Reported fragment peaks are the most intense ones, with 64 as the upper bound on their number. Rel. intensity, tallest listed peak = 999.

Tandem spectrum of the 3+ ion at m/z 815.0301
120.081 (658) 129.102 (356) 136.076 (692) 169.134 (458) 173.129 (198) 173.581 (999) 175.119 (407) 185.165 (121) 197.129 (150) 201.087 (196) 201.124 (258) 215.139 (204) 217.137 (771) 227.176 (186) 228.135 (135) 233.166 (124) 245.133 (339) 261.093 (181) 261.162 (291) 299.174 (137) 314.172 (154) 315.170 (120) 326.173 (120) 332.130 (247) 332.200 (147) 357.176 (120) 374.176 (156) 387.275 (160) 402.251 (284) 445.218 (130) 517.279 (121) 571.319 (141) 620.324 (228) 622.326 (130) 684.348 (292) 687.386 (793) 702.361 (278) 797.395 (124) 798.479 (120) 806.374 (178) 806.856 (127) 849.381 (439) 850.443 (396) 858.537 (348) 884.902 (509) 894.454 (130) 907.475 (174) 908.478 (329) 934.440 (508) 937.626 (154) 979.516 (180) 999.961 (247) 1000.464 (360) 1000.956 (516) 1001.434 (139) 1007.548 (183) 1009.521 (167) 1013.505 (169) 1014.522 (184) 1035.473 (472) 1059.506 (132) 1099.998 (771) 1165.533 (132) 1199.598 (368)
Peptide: IMEAMVASPEC(mmts)LSYYGLDNIR with a sodium ion in place of a proton (+21.982 Da) (unlocalised), 90%
Neutral mass: 2442.068 Da
Assignments:
120.081 (658) [unassigned] 129.102 (356) [unassigned] 136.076 (692) [Y immonium] 169.134 (458) [unassigned] 173.129 (198) [unassigned] 173.581 (999) [unassigned] 175.119 (407) [y1] 185.165 (121) [unassigned] 197.129 (150) [unassigned] 201.087 (196) [unassigned] 201.124 (258) [unassigned] 215.139 (204) [unassigned] 217.137 (771) [a2] 227.176 (186) [unassigned] 228.135 (135) [unassigned] 233.166 (124) [unassigned] 245.133 (339) [b2] 261.093 (181) [unassigned] 261.162 (291) [unassigned] 299.174 (137) [unassigned] 314.172 (154) [unassigned] 315.170 (120) [unassigned] 326.173 (120) [unassigned] 332.130 (247) [int. MEA] 332.200 (147) [unassigned] 357.176 (120) [unassigned] 374.176 (156) [b3] 387.275 (160) [unassigned] 402.251 (284) [y3] 445.218 (130) [b4] 517.279 (121) [y4] 571.319 (141) [unassigned] 620.324 (228) [unassigned] 622.326 (130) [unassigned] 684.348 (292) [unassigned] 687.386 (793) [y6] 702.361 (278) [unassigned] 797.395 (124) [unassigned] 798.479 (120) [unassigned] 806.374 (178) [unassigned] 806.856 (127) [unassigned] 849.381 (439) [y14++] 850.443 (396) [y7] 858.537 (348) [unassigned] 884.902 (509) [y15++] 894.454 (130) [unassigned] 907.475 (174) [unassigned] 908.478 (329) [unassigned] 934.440 (508) [y16++] 937.626 (154) [unassigned] 979.516 (180) [unassigned] 999.961 (247) [y17++] 1000.464 (360) [y17++ M+1] 1000.956 (516) [unassigned] 1001.434 (139) [unassigned] 1007.548 (183) [unassigned] 1009.521 (167) [unassigned] 1013.505 (169) [y8] 1014.522 (184) [unassigned] 1035.473 (472) [y18++] 1059.506 (132) [unassigned] 1099.998 (771) [y19++] 1165.533 (132) [y20++] 1199.598 (368) [unassigned]

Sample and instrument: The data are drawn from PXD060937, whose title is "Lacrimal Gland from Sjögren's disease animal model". The sample is from Mus musculus. The sample: material: lacrimal gland; strain: NOR/LtJ (NOD-derived); health: Sjögren's disease model (dry eye); time: 38 weeks of age; extract: urea lysate, S-Trap tryptic digest. Proteins were cut into peptides with trypsin. Setup: Orbitrap Fusion ETD, HCD.